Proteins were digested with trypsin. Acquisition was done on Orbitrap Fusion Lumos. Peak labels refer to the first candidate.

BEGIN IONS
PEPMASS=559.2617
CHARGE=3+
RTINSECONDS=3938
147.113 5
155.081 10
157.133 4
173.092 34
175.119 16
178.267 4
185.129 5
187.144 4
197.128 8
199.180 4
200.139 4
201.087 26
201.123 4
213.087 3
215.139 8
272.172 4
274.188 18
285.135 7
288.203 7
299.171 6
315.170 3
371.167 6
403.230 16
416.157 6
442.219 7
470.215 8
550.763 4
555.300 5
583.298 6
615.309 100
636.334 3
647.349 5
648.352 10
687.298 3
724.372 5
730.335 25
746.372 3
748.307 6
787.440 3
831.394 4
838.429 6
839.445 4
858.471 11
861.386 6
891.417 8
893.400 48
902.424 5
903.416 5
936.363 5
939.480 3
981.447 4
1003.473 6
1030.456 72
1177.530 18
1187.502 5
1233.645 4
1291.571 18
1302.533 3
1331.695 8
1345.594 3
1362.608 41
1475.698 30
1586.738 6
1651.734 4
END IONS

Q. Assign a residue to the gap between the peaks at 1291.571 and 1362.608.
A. The distance between the peaks is 71.037, which fits the residue mass of alanine (A), 71.037.

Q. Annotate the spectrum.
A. y1 +R (175.119), y2 +V (274.188), y3 +E (403.230), y5 +PD (615.309), y6 +D (730.335), y7 +Y (893.400), y8 +H (1030.456), y9 +F (1177.530), y10 +N (1291.571), y11 +A (1362.608), y12 +I (1475.698), b2 +AE (201.087), a2 (173.092), int IA-CO (157.133), int IA (185.129), int DP (213.087), int FH (285.135), int IAN (299.171), int HYD (416.157), int ANFH (470.215)

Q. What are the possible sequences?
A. AEIANFHYDPDEVR (prob. 0.99)